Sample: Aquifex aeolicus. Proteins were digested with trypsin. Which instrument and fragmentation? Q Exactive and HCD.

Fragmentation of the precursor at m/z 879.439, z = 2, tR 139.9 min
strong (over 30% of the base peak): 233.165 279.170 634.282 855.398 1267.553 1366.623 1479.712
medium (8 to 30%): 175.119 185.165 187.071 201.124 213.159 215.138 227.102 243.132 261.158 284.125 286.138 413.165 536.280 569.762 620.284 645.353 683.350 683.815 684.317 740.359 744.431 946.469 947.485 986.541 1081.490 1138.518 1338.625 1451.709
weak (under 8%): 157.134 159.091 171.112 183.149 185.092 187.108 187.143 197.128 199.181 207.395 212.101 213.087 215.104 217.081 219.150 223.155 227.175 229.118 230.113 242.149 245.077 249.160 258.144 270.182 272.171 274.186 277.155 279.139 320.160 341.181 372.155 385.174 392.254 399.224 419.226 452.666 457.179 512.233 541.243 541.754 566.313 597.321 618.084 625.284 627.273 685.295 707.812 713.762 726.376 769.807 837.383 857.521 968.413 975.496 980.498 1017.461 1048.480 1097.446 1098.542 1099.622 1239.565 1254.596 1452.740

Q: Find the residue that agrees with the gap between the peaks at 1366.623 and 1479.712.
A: The spacing comes out at 113.089. That corresponds to leucine or isoleucine (L/I), residue mass 113.084.

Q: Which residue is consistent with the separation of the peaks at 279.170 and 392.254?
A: The match is leucine or isoleucine (L/I): gap 113.084, residue mass 113.084.

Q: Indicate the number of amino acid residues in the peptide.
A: 16 residues long.

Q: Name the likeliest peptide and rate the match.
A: GLVEHFGDPEGEVLFI (very high)

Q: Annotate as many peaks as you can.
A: 171.112 b2, 185.092 int(DP-CO), 185.165 int(LV-CO), 187.071 int(EG), 201.124 int(VE-CO), 213.087 int(DP), 213.159 int(LV), 227.102 int(PE), 229.118 int(VE), 261.158 y2-H2O, 270.182 b3, 279.170 y2, 284.125 int(PEG), 286.138 int(GEV), 392.254 y3, 399.224 b4, 413.165 int(PEGE), 457.179 int(HFGD), 512.233 int(PEGEV), 536.280 b5, 541.243 b10^2, 569.762 b11^2, 625.284 b12-H2O^2, 634.282 b12^2, 683.350 b6, 683.815 b13^2, 684.317 b13^2 M+1, 837.383 b8-H2O, 855.398 b8, 1081.490 b10, 1138.518 b11, 1239.565 a12, 1267.553 b12, 1338.625 a13, 1366.623 b13, 1451.709 a14, 1479.712 b14

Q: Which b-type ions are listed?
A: b2, b3, b4, b5, b6, b8, b10, b11, b12, b13 and b14.